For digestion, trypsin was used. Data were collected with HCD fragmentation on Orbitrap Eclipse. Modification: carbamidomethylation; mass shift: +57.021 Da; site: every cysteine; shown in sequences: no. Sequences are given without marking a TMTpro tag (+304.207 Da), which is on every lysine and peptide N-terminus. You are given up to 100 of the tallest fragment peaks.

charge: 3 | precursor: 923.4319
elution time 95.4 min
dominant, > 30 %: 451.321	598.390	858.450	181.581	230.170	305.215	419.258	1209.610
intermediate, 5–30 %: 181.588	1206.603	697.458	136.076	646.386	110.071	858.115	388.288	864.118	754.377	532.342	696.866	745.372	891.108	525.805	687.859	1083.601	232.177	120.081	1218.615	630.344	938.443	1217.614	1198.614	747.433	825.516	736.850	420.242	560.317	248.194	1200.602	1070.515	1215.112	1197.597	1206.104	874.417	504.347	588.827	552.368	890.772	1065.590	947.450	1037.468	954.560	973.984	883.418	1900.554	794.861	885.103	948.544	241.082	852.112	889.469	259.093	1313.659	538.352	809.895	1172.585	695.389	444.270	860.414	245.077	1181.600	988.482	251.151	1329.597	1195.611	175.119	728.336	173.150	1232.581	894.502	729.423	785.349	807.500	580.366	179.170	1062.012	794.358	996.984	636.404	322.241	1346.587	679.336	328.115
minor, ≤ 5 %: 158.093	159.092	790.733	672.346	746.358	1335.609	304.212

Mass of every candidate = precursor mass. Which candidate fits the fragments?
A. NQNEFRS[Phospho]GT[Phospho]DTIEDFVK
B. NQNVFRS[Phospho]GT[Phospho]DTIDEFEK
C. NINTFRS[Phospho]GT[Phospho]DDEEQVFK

Result: C, NINTFRS[Phospho]GT[Phospho]DDEEQVFK. b and y ions matched: 3 for A, 3 for B and 13 for C.

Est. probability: 99%
Annotated peaks: 120.08 (imm. F), 305.22 (tag ion), 419.26 (b1), 451.32 (y1), 504.35 (a2), 525.81 (b6++), 532.34 (b2), 560.32 (b7-H3PO4++), 588.83 (b8-H3PO4++), 598.39 (y2), 646.39 (b3), 679.34 (b9-H3PO4++), 697.46 (y3), 729.42 (b4-H2O), 736.85 (b10-H3PO4++), 747.43 (b4), 794.36 (b11-H3PO4++), 794.86 (b11-H3PO4++ M+1), 825.52 (y4), 890.77 (parent-H3PO4+++), 891.11 (parent-H3PO4+++ M+1), 894.50 (b5), 954.56 (y5), 1065.59 (y6-H2O), 1083.60 (y6), 1181.60 (y7-NH3), 1313.66 (y8)